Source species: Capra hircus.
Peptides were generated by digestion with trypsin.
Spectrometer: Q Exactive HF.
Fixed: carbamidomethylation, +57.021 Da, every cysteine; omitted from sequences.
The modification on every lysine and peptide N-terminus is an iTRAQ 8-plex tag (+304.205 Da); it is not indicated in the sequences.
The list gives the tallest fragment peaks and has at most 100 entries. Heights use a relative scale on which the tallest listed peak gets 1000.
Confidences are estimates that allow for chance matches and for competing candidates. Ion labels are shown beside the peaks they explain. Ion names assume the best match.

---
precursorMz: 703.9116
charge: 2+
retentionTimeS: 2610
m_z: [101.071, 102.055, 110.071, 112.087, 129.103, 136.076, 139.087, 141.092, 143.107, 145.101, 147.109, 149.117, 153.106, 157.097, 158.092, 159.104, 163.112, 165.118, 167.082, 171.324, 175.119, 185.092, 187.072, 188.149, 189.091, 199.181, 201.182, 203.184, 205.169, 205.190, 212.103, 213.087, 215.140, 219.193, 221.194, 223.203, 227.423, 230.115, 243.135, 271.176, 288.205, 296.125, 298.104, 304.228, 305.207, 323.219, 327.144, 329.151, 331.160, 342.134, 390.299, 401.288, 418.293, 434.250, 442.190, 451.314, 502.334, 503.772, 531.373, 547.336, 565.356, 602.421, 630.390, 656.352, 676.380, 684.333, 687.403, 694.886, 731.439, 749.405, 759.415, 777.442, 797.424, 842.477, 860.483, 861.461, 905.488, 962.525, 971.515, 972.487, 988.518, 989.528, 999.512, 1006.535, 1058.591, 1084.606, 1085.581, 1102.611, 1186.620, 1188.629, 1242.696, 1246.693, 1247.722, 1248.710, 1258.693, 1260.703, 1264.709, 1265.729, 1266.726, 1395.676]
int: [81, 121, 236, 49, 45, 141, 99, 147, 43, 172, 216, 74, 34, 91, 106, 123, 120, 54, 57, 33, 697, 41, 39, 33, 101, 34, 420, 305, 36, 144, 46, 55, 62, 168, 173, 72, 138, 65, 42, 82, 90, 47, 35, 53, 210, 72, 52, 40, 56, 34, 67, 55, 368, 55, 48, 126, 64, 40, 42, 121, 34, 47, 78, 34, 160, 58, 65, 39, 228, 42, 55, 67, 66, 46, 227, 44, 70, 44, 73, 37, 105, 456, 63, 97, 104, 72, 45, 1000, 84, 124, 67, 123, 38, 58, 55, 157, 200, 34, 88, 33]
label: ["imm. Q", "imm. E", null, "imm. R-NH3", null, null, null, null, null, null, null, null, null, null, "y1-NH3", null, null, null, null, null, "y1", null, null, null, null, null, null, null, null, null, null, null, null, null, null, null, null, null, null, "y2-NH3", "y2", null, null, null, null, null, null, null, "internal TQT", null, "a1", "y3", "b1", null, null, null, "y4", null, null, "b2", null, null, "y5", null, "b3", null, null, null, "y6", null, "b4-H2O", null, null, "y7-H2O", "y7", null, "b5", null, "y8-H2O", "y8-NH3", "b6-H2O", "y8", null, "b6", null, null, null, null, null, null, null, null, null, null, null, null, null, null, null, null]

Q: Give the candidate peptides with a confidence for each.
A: LEETQTLLR
Assignment confidence: 99%

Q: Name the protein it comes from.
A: Dynactin subunit 1 (DCTN1, A0A8C2REF9), residues 998 to 1006.

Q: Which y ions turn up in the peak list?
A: y1, y2, y3, y4, y5, y6, y7 and y8.